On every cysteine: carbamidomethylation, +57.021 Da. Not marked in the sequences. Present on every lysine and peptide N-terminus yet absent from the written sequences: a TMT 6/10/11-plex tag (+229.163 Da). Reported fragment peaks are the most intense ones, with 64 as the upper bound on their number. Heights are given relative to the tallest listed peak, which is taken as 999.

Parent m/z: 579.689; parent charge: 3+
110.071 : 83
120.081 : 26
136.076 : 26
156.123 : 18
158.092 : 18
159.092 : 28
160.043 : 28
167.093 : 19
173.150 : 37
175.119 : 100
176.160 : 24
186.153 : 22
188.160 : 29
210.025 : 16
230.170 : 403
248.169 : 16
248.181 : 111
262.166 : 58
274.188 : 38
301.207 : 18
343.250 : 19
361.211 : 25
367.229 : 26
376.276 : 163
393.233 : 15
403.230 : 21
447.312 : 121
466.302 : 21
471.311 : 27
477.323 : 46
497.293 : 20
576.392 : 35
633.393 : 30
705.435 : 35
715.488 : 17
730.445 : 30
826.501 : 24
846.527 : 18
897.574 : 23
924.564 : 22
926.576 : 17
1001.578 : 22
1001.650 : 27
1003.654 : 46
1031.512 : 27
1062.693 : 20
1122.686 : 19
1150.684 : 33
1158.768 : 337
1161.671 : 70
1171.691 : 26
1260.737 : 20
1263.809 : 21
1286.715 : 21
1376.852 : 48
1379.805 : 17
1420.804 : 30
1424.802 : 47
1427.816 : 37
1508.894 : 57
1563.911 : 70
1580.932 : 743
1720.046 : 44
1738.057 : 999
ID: MNSLKEVTK
Posterior probability: 0.99
Modifications: only the fixed ones | Molecular formula: C68[13C]12H140N15[15N]3O21S | Monoisotopic mass: 1736.0475 Da | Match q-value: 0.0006 | Source protein: Ubiquitin carboxyl-terminal hydrolase 24 (USP24, Q9UPU5) | Position in protein: 404-412 | Protein's organism: Homo sapiens | Precursor neutral mass: 1736.045 Da
Explained peaks:
110.071 : 83 [n/a]
120.081 : 26 [n/a]
136.076 : 26 [n/a]
156.123 : 18 [n/a]
158.092 : 18 [n/a]
159.092 : 28 [n/a]
160.043 : 28 [n/a]
167.093 : 19 [n/a]
173.150 : 37 [n/a]
175.119 : 100 [n/a]
176.160 : 24 [n/a]
186.153 : 22 [n/a]
188.160 : 29 [n/a]
210.025 : 16 [n/a]
230.170 : 403 [tag ion]
248.169 : 16 [n/a]
248.181 : 111 [n/a]
262.166 : 58 [n/a]
274.188 : 38 [n/a]
301.207 : 18 [n/a]
343.250 : 19 [n/a]
361.211 : 25 [b1]
367.229 : 26 [n/a]
376.276 : 163 [y1]
393.233 : 15 [n/a]
403.230 : 21 [n/a]
447.312 : 121 [n/a]
466.302 : 21 [n/a]
471.311 : 27 [n/a]
477.323 : 46 [y2]
497.293 : 20 [n/a]
576.392 : 35 [y3]
633.393 : 30 [n/a]
705.435 : 35 [y4]
715.488 : 17 [n/a]
730.445 : 30 [n/a]
826.501 : 24 [n/a]
846.527 : 18 [n/a]
897.574 : 23 [n/a]
924.564 : 22 [n/a]
926.576 : 17 [n/a]
1001.578 : 22 [n/a]
1001.650 : 27 [n/a]
1003.654 : 46 [n/a]
1031.512 : 27 [n/a]
1062.693 : 20 [y5]
1122.686 : 19 [n/a]
1150.684 : 33 [n/a]
1158.768 : 337 [n/a]
1161.671 : 70 [b6]
1171.691 : 26 [n/a]
1260.737 : 20 [b7]
1263.809 : 21 [n/a]
1286.715 : 21 [n/a]
1376.852 : 48 [y8]
1379.805 : 17 [n/a]
1420.804 : 30 [n/a]
1424.802 : 47 [n/a]
1427.816 : 37 [n/a]
1508.894 : 57 [n/a]
1563.911 : 70 [n/a]
1580.932 : 743 [n/a]
1720.046 : 44 [n/a]
1738.057 : 999 [n/a]

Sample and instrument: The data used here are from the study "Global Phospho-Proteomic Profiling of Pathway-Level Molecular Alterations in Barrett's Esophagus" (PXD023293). The origin of the sample is Homo sapiens. Recorded for this sample: material: esophageal biopsy; multiplexed: Barrett's esophagus, paired adjacent normal and non-Barrett's control biopsies. Proteolytic enzyme: trypsin. The data come from Q Exactive HF-X. Multiply charged fragments may be listed at their singly charged m/z, since the data were charge-deconvoluted.